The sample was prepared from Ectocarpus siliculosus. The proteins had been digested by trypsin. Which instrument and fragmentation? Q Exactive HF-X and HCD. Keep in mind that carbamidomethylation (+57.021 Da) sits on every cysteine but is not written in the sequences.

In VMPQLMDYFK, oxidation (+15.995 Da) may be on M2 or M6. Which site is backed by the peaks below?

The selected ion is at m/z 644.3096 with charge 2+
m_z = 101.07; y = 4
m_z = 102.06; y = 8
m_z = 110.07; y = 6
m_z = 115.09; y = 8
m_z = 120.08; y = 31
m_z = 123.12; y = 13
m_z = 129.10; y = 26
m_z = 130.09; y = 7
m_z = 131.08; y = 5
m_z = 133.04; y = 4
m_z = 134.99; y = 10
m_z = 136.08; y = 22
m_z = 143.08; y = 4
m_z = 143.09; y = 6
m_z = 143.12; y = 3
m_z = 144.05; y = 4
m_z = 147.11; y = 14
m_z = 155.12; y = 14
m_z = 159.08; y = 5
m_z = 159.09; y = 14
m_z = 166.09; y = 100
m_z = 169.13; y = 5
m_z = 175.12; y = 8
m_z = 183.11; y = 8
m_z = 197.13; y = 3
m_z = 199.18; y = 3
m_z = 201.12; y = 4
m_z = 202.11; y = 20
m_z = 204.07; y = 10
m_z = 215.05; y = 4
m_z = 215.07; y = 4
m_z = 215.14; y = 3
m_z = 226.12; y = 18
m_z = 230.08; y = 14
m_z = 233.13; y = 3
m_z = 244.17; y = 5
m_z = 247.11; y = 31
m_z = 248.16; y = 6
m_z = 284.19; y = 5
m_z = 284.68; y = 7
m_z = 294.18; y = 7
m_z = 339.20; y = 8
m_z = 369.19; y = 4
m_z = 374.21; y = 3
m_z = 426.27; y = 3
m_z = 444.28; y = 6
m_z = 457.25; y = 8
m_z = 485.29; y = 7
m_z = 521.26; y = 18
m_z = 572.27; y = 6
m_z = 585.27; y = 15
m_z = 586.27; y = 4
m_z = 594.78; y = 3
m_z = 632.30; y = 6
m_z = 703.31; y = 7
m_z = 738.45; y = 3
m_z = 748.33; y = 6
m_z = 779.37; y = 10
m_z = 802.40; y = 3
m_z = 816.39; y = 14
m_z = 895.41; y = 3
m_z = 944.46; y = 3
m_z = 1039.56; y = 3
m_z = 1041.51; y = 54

VM[+15.9949]PQLMDYFK, with M2 as the site. Localization to M2 is in line with b2 at 247.11, y8 2+ at 521.26 and y8 at 1041.51; localization to M6 is not.

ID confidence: 99%
Peak labels: immonium Q (101.07) | immonium F (120.08) | y1-H2O (129.10) | y1-NH3 (130.09) | immonium Y (136.08) | y1 (147.11) | b2-CH4SO (183.11) | b2 (247.11) | y2 (294.18) | PQL internal (339.20) | y3 (457.25) | y8 2+ (521.26) | y4 (572.27) | PQLMD internal (585.27) | y9 2+ (594.78) | y5 (703.31) | PQLMDY internal (748.33) | y6 (816.39) | y7 (944.46) | y8 (1041.51)